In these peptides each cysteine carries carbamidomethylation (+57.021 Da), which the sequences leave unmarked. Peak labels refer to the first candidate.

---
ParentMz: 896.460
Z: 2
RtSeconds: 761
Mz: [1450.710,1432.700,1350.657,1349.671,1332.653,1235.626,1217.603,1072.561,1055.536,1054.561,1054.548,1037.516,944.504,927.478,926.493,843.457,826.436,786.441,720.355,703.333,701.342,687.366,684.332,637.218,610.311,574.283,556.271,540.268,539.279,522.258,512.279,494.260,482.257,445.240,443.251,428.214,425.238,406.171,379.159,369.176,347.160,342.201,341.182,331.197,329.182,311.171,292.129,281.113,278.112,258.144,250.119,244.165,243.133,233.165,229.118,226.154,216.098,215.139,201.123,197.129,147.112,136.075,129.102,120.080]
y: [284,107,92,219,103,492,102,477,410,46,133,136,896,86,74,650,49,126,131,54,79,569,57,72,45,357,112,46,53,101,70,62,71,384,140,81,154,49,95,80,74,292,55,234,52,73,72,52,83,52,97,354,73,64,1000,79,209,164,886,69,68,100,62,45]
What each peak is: [(129.102, "y1-H2O"), (136.075, "imm(Y)"), (147.112, "y1"), (197.129, "LT-H2O internal"), (201.123, "a2"), (215.139, "LT internal"), (216.098, "TN internal"), (226.154, "y2-H2O"), (229.118, "b2"), (243.133, "LE internal"), (244.165, "y2"), (250.119, "NY-CO internal"), (258.144, "TGV internal"), (278.112, "NY internal"), (292.129, "YQ internal"), (311.171, "LTN-H2O internal"), (329.182, "LTN internal"), (331.197, "y3"), (342.201, "b3"), (379.159, "TNY internal"), (406.171, "NYQ internal"), (425.238, "b4-H2O"), (428.214, "y4-NH3"), (443.251, "b4"), (445.240, "y4"), (539.279, "b5-H2O"), (540.268, "b5-NH3"), (556.271, "y5-H2O"), (574.283, "y5"), (687.366, "y6"), (703.333, "b6-NH3"), (720.355, "b6"), (786.441, "y7"), (826.436, "y8-NH3"), (843.457, "y8"), (926.493, "y9-H2O"), (927.478, "y9-NH3"), (944.504, "y9"), (1054.548, "y10-H2O"), (1055.536, "y10-NH3"), (1072.561, "y10"), (1235.626, "y11"), (1332.653, "y12-NH3"), (1349.671, "y12"), (1432.700, "y13-H2O"), (1450.710, "y13")]
Rank 1: DLLTNYQTGVLENSPK
Probability correct: 99%
Modified residues: none
Formula: C78H126N20O28
Calculated mass: 1790.9050 Da
Explained intensity: 89%
Cleavages seen: 14 of 15
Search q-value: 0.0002
Neutral mass: 1790.905 Da
Order taken from the database: D1-L2

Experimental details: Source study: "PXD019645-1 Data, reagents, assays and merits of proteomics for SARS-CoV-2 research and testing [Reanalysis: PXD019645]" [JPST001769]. Protease for the digest: trypsin. Note that the instrument was Orbitrap Fusion Lumos.